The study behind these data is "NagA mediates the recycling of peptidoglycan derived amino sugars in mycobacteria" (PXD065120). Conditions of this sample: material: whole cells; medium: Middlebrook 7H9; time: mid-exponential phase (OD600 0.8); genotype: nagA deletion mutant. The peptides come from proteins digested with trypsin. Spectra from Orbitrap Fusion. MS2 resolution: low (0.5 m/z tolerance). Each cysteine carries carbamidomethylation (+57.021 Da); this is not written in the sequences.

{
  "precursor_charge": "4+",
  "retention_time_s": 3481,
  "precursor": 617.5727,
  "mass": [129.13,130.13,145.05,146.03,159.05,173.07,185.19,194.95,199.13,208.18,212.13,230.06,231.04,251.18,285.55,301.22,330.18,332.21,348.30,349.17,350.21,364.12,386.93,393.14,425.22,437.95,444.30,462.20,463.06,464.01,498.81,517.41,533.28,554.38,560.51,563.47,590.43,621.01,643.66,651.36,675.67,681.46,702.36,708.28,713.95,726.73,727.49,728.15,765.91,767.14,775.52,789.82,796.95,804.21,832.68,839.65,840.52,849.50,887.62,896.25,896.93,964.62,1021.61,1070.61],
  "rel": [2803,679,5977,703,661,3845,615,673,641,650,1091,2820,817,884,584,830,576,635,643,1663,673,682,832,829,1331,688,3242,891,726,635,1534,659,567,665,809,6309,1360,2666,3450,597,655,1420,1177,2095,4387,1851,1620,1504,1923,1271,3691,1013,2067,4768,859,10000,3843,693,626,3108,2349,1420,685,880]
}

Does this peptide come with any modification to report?
No.

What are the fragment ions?
- 444.30: y(4)
- 364.12: y(7)^2
- 840.52: y(8)
- 498.81: y(9)^2
- 563.47: y(10)^2
- 621.01: y(11)^2
- 726.73: y(13)^2
- 775.52: y(14)^2
- 804.21: y(15)^2
- 839.65: y(16)^2
- 896.25: y(17)^2
- 964.62: y(18)^2
- 643.66: y(18)^3
- 1021.61: y(19)^2
- 681.46: y(19)^3
- 713.95: y(20)^3
- 765.91: y(22)^3
- 173.07: b(2)
- 230.06: b(3)
- 212.13: b(3)-H2O
- 145.05: a(2)
- 301.22: a(4)

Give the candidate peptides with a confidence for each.
TAGVPNHLAGPPDDERIPADVLGR 0.99